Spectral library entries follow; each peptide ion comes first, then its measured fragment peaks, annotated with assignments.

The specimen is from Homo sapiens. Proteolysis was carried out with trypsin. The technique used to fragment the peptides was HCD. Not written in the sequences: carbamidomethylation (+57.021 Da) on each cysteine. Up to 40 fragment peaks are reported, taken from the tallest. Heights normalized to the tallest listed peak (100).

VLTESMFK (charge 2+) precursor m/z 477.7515
(101.072 6.0); (110.072 28.8);
(113.108 7.8); (114.111 10.3);
(117.115 8.3); (120.081 21.4) = imm. F;
(121.122 6.9); (129.103 17.5) = y1-H2O;
(130.087 10.1) = y1-NH3; (136.076 11.8);
(147.113 14.4) = y1; (175.119 10.8);
(185.165 100.0) = a2; (200.140 9.0);
(201.124 6.6); (201.184 6.1);
(213.160 25.3) = b2; (228.135 7.5);
(231.098 5.3) = internal TE; (233.165 5.6);
(294.182 20.6) = y2; (318.130 11.8) = internal TES;
(341.219 6.0); (400.231 9.5);
(419.212 5.8) = y7-H2O 2+; (425.222 6.5) = y3;
(485.235 5.9); (495.834 25.3);
(497.284 14.7); (512.254 19.6) = y4;
(563.873 5.6); (629.400 7.0);
(641.297 9.3) = y5; (655.287 5.4);
(742.345 67.2) = y6; (744.424 29.7);
(752.328 7.6); (837.418 5.6) = y7-H2O;
(855.429 18.6) = y7; (857.510 10.6)
Reliability: 99%

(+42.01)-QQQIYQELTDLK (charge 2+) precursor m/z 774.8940
(101.070 17.6) = imm. Q; (120.080 18.8);
(126.054 18.1); (129.102 24.5) = y1-H2O;
(130.086 16.6) = y1-NH3; (136.075 25.7) = imm. Y;
(143.081 15.2) = a1; (147.113 33.6) = y1;
(153.066 12.3); (171.076 11.5) = b1;
(173.128 16.9); (187.144 10.5);
(201.123 19.4); (236.104 12.7);
(240.098 15.4); (260.197 25.3) = y2;
(264.098 31.7); (281.126 29.8) = b2-H2O;
(282.108 27.7) = b2-NH3; (299.135 23.1) = b2;
(368.162 12.2); (375.227 16.7) = y3;
(392.159 18.0); (393.143 15.5);
(410.169 30.9) = b3-NH3; (427.197 19.5) = b3;
(476.275 22.4) = y4; (589.367 22.0) = y5;
(718.412 22.4) = y6; (829.446 10.7) = y7-NH3;
(844.511 12.5); (845.510 17.8);
(846.456 25.3) = y7; (992.534 11.4);
(1008.573 11.8); (1009.520 100.0) = y8;
(1122.607 47.8) = y9; (1233.683 17.6);
(1236.692 10.5); (1250.670 32.1) = y10
Reliability: 99%

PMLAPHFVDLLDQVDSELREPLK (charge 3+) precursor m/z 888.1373
(104.054 13.4) = imm. M; (120.081 24.3) = imm. F;
(129.103 20.0) = y1-H2O; (130.087 17.7) = y1-NH3;
(147.113 31.2) = y1; (153.103 25.1);
(187.145 42.1); (201.106 50.7) = a2;
(215.140 16.6); (229.101 85.9) = b2;
(235.119 30.2) = internal PH; (244.166 21.7);
(342.185 76.4) = b3; (357.250 22.3) = y3;
(385.228 16.0) = a4; (413.222 44.1) = b4;
(454.304 29.9); (486.281 20.7) = y8 2+;
(504.753 18.1) = b9 2+; (535.308 17.7);
(561.296 15.6) = b10 2+; (675.351 13.0) = b12 2+;
(718.380 14.5); (750.732 14.2);
(808.407 14.5); (971.556 26.9) = y8;
(980.484 16.5); (1008.532 25.7) = y17 2+;
(1024.522 25.6); (1069.605 29.6);
(1077.067 20.1) = y18 2+; (1086.581 47.9) = y9;
(1121.585 17.7) = b10; (1125.594 100.0) = y19 2+;
(1127.619 24.2); (1161.112 16.5) = y20 2+;
(1185.656 16.4) = y10; (1218.156 26.5);
(1313.706 14.8) = y11; (1428.735 16.2) = y12
Reliability: 99%